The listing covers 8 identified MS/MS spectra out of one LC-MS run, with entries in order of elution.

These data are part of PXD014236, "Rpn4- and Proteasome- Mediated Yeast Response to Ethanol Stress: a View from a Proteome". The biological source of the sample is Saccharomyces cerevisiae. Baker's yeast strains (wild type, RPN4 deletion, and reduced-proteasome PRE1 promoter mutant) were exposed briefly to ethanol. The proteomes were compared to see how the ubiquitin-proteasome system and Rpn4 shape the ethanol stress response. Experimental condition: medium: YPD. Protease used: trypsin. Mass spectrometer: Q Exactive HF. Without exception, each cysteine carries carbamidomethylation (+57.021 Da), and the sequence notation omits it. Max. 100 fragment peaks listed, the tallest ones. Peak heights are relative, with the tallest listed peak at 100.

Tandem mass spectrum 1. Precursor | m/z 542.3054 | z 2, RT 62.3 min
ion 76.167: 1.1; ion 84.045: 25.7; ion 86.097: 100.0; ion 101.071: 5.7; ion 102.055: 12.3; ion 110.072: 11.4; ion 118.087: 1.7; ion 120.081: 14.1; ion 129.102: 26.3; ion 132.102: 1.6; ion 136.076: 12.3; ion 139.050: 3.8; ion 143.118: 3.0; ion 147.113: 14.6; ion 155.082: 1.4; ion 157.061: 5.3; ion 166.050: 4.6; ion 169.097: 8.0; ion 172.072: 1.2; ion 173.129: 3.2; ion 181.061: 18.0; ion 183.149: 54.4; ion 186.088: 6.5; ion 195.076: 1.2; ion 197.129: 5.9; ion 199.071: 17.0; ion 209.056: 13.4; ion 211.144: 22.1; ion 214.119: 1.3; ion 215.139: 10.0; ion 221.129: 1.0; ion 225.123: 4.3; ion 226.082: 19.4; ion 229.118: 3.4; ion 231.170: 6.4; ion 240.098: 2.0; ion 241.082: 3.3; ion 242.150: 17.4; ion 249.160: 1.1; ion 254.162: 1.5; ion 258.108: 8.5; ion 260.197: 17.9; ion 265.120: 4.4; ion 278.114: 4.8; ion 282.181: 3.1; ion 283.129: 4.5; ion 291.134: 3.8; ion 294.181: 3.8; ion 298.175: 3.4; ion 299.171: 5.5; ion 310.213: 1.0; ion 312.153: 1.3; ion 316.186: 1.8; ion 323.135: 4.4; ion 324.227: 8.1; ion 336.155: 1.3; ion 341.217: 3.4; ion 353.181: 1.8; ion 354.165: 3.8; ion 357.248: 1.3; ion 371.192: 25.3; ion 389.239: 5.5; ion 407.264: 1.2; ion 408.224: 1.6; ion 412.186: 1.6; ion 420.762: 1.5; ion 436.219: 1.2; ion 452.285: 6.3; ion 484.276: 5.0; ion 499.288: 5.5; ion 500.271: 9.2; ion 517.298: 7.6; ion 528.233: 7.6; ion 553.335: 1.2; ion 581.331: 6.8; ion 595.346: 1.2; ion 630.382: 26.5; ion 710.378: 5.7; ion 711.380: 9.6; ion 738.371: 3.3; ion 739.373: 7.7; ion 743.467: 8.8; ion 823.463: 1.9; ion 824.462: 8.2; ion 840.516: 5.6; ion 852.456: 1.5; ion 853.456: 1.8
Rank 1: ENPILQELK (0.99)
Interpreted peaks: 84.05 E-H2O immonium; 86.10 L/I immonium; 101.07 Q immonium; 102.06 a1; 129.10 y1-H2O; 147.11 y1; 226.08 b2-H2O; 260.20 y2; 323.14 b3-H2O; 324.23 internal-PIL; 353.18 internal-LQE-H2O; 371.19 internal-LQE; 389.24 y3; 420.76 y7++; 436.22 b4-H2O; 452.29 internal-PILQ; 484.28 internal-ILQE; 499.29 y4-H2O; 500.27 y4-NH3; 517.30 y4; 581.33 internal-PILQE; 630.38 y5; 743.47 y6; 840.52 y7

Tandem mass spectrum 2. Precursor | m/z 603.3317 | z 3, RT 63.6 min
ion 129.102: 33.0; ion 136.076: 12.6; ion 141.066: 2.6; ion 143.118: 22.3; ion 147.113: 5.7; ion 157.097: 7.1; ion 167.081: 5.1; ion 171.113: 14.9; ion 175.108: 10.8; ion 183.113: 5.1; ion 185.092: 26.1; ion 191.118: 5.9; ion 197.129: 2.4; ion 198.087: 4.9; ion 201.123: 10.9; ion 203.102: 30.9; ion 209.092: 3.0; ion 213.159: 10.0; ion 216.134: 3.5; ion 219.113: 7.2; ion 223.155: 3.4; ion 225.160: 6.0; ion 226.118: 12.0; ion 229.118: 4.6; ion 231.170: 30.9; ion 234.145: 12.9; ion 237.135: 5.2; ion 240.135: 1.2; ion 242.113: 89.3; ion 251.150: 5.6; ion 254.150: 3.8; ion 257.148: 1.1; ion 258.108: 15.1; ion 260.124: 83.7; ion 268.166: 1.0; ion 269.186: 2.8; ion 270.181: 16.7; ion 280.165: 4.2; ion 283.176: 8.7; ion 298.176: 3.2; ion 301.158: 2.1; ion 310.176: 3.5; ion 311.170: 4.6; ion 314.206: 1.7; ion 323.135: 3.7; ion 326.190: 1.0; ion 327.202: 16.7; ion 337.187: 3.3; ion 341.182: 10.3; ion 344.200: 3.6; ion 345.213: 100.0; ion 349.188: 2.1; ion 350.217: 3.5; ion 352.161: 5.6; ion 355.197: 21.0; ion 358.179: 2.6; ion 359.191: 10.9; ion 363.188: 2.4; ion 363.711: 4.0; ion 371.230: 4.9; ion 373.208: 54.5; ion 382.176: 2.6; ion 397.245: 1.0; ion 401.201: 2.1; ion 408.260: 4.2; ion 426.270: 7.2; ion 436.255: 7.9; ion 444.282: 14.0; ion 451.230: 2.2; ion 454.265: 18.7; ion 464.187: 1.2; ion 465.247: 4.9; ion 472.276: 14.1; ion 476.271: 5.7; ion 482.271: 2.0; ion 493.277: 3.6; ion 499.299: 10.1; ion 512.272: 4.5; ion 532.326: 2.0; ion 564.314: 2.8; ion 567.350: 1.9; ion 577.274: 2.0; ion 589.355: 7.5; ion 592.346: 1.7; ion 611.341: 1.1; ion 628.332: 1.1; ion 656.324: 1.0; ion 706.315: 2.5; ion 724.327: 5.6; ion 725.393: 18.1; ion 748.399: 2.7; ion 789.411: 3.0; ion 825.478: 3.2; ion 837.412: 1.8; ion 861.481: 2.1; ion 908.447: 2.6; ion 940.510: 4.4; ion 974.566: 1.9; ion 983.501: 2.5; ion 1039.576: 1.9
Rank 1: LDDKPSLVDVHLLESK (0.90)
Interpreted peaks: 129.10 y1-H2O; 147.11 y1; 201.12 a2; 216.13 y2-H2O; 229.12 b2; 234.15 y2; 355.20 y6-NH3++; 363.19 y3; 363.71 y6++; 476.27 y4; 589.36 y5; 611.34 y11-H2O++; 628.33 a6; 656.32 b6; 825.48 y7; 940.51 y8; 983.50 b9; 1039.58 y9

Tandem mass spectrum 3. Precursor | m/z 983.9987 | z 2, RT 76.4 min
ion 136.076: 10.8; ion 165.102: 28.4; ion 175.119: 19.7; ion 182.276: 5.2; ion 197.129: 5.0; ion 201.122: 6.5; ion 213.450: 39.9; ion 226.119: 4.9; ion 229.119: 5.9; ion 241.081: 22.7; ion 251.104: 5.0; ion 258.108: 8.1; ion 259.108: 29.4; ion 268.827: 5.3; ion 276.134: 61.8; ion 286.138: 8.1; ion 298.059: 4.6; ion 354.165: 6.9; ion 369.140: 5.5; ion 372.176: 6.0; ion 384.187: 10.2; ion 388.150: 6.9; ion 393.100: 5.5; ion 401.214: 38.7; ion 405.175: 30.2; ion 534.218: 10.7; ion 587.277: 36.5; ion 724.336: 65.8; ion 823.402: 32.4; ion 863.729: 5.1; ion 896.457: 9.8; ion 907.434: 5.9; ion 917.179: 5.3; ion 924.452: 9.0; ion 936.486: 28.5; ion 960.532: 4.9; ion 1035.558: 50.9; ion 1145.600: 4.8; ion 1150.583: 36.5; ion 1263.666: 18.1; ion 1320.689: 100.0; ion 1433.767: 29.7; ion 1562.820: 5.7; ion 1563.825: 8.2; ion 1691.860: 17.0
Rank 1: FQEEIGLDVLVHGEPER (0.99)
Interpreted peaks: 175.12 y1; 201.12 internal-LD-CO; 229.12 internal-LD; 258.11 internal-QE; 259.11 b2-NH3; 276.13 b2; 286.14 internal-GLD; 354.17 internal-EEI-H2O; 372.18 internal-EEI; 384.19 y3-NH3; 388.15 b3-NH3; 401.21 y3; 405.18 b3; 534.22 b4; 587.28 y5; 724.34 y6; 823.40 y7; 936.49 y8; 1035.56 y9; 1150.58 y10; 1263.67 y11; 1320.69 y12; 1433.77 y13; 1562.82 y14; 1563.83 y14 iso1; 1691.86 y15

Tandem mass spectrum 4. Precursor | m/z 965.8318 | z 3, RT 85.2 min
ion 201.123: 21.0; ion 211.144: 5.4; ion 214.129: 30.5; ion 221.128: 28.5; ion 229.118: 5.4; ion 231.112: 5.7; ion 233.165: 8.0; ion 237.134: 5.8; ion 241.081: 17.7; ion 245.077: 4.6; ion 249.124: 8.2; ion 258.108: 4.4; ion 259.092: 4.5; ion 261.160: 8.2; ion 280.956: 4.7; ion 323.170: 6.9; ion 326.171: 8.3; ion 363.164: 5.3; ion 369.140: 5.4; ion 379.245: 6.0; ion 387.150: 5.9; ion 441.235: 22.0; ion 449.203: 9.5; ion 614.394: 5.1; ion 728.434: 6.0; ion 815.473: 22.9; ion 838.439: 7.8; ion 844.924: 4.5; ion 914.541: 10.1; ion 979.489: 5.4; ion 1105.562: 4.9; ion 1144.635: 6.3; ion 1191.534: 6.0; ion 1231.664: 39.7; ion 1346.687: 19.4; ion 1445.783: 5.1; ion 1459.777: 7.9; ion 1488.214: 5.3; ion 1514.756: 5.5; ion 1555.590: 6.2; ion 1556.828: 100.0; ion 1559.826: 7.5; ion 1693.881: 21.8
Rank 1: FTGQEEQIGIVHPLDSTEVSNLVQVR (0.90)
Interpreted peaks: 201.12 internal-LD-CO; 211.14 internal-PL; 221.13 a2; 229.12 internal-LD; 231.11 b2-H2O; 237.13 internal-VH; 241.08 internal-EE-H2O; 249.12 b2; 258.11 internal-QE; 259.09 internal-EE; 326.17 internal-PLD; 369.14 internal-QEE-H2O; 387.15 internal-QEE; 614.39 y5; 728.43 y6; 815.47 y7; 838.44 y15-H2O++; 914.54 y8; 1144.64 y10; 1231.66 y11; 1346.69 y12; 1459.78 y13; 1556.83 y14; 1693.88 y15

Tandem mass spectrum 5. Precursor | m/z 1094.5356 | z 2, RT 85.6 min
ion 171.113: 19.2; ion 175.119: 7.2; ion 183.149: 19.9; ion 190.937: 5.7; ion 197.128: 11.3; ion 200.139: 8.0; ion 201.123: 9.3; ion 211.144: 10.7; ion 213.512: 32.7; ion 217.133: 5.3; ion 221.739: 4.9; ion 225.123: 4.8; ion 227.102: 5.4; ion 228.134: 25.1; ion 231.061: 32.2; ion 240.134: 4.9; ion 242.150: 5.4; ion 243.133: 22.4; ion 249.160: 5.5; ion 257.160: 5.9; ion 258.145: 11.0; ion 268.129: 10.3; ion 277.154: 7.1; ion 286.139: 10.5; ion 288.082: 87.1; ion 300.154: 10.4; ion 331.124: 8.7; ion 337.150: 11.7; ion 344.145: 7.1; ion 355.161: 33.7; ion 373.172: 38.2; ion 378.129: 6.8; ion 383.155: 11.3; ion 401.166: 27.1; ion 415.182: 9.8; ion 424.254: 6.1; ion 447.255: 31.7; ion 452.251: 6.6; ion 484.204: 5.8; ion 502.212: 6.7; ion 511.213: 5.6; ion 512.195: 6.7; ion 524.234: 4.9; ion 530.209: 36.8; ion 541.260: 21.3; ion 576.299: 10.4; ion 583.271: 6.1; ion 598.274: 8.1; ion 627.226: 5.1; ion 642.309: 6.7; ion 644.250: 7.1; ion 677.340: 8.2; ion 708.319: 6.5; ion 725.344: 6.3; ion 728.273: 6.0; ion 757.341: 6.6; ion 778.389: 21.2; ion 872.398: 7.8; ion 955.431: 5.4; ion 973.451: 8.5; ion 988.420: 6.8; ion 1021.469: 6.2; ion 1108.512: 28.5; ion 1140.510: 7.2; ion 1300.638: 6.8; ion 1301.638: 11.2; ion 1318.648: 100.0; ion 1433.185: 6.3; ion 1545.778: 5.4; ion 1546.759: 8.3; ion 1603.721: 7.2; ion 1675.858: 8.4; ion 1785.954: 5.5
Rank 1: DDGIEINLPISNETTETAQK (0.99)
Interpreted peaks: 171.11 internal-GI; 183.15 internal-LP-CO; 200.14 internal-IN-CO; 201.12 internal-IS; 211.14 internal-LP; 225.12 internal-IE-H2O; 228.13 internal-IN; 231.06 b2; 243.13 internal-IE; 257.16 y2-H2O; 258.15 y2-NH3; 286.14 internal-DGI; 288.08 b3; 300.15 internal-GIE; 331.12 internal-SNE; 373.17 a4; 383.16 b4-H2O; 401.17 b4; 415.18 internal-DGIE; 447.26 y4; 502.21 a5; 512.20 b5-H2O; 530.21 b5; 541.26 internal-PISNE; 576.30 y5; 642.31 internal-PISNET; 677.34 y6; 757.34 b7; 778.39 y7; 1021.47 y9; 1108.51 y10; 1300.64 y12-H2O; 1318.65 y12; 1545.78 y14

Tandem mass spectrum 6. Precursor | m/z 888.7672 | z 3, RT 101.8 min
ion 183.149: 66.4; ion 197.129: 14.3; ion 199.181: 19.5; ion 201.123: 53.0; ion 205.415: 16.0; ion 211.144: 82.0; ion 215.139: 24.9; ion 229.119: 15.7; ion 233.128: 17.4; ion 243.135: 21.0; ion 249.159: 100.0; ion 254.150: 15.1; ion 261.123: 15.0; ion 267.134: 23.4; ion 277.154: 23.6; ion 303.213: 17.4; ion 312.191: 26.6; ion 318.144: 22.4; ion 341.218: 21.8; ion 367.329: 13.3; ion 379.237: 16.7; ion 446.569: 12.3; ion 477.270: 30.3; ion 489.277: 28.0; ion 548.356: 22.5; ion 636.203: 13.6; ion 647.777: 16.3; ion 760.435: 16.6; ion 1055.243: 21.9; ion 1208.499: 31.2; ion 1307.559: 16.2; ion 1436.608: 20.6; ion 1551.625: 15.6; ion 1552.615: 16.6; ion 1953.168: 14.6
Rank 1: LYTGPLLEILDEVNCQDSDADRK (0.90)
Interpreted peaks: 249.16 a2; 277.15 b2; 303.21 y2; 489.28 y4; 1208.50 y10; 1307.56 y11; 1436.61 y12; 1551.63 y13; 1552.62 y13 iso1

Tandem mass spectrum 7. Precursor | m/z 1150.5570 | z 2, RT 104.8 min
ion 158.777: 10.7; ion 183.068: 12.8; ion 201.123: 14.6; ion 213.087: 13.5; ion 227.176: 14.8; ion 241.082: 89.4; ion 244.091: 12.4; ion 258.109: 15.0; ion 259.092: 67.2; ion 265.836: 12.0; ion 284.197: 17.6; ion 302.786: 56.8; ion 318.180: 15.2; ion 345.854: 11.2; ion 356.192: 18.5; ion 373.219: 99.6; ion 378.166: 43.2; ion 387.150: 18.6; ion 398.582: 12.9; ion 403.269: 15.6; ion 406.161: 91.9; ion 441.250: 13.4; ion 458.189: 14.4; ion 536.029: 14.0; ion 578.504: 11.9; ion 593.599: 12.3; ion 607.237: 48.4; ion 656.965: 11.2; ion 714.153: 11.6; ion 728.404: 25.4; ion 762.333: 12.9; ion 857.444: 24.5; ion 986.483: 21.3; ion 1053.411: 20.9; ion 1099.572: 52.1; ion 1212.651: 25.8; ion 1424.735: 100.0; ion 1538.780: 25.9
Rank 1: [Acetyl]-SEFLNENPDILEENQLPTR (0.99)
Interpreted peaks: 213.09 internal-PD; 227.18 internal-IL; 241.08 b2-H2O; 244.09 internal-NE; 259.09 b2; 356.19 y3-NH3; 373.22 y3; 378.17 a3; 406.16 b3; 728.40 y6; 762.33 b6; 857.44 y7; 986.48 y8; 1099.57 y9; 1212.65 y10; 1424.74 y12; 1538.78 y13

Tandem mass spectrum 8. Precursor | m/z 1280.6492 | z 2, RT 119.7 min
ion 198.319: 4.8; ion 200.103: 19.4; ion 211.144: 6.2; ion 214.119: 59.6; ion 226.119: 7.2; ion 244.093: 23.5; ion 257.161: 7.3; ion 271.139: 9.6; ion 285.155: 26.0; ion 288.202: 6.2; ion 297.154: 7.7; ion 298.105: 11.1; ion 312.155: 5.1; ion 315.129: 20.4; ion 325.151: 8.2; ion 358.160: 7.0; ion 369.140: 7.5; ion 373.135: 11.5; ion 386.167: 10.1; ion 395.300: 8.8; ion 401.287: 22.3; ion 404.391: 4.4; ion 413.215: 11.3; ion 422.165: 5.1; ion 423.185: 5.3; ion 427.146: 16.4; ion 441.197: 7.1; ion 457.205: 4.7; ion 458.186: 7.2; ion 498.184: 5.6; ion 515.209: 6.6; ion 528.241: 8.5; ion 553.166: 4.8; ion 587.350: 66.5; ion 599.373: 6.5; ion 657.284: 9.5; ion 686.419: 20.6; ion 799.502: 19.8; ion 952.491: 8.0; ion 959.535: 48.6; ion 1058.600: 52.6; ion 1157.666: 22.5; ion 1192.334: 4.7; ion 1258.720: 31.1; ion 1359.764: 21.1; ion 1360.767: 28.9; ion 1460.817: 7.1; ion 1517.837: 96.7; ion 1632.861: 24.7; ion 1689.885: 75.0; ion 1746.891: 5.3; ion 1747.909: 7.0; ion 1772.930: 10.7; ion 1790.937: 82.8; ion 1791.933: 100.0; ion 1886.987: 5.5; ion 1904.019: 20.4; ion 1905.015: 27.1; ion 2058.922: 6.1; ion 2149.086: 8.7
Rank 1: AAAAQDEITGDGTTTVVCLVGELLR (0.99)
Interpreted peaks: 200.10 internal-AQ; 214.12 b3; 244.09 internal-QD; 257.16 a4; 271.14 internal-AAQ; 285.16 b4; 288.20 y2; 315.13 internal-AQD; 358.16 internal-DEI; 373.14 internal-QDE; 386.17 internal-AAQD; 401.29 y3; 413.22 b5; 528.24 b6; 587.35 y5; 657.28 b7; 686.42 y6; 799.50 y7; 959.54 y8; 1058.60 y9; 1157.67 y10; 1258.72 y11; 1359.76 y12; 1360.77 y12 iso1; 1460.82 y13; 1517.84 y14; 1632.86 y15; 1689.89 y16; 1772.93 y17-H2O; 1790.94 y17; 1791.93 y17 iso1; 1886.99 y18-NH3; 1904.02 y18; 1905.02 y18 iso1